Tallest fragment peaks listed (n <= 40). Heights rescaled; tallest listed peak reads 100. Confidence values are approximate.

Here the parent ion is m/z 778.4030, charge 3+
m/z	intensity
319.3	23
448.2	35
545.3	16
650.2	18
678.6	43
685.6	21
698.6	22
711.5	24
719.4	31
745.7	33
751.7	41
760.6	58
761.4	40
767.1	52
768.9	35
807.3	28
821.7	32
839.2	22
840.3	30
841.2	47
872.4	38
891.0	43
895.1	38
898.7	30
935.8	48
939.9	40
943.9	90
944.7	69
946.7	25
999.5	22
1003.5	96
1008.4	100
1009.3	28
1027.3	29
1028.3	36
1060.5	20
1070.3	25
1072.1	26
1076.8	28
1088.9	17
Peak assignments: y3+ +SGR 319.3, y4+ +E 448.2, y6+ +RD 719.4, y17++ 840.3, y19++ +LV 946.7, y20++ +I 1003.5, y21++ +D 1060.5, b7+ 711.5, b16++ 751.7, b19++ +IRD 943.9, b20++ +E 1008.4, b20-NH3++ or b20-H2O++ 999.5
Interpretation: GRDILVGVNYASGAAGIRDESGR
Estimated confidence: fairly confident, 90%
Molecular formula: C97H161N33O34; Calculated monoisotopic mass: 2332.1884 Da; Mass error: -0.5 ppm; Share of listed intensity explained: 36%; Order not fixed by the main ion series: G1-R2, L5-V6, V8-G16, R18-D19, S21-R23

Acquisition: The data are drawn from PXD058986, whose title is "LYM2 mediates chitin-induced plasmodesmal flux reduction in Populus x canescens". Source organism: Populus tremula x Populus alba. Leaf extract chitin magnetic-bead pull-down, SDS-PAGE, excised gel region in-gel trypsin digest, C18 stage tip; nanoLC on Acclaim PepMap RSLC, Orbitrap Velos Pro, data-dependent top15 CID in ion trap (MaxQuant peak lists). Sample details: strain: INRA 717-1B4; material: leaf; extract: chitin bead affinity pull-down, SDS-PAGE gel slice in-gel tryptic digest. The peptides come from proteins digested with trypsin. Analysis was carried out on LTQ Orbitrap Velos. Fragments were measured at unit resolution, so match them within 0.5 m/z.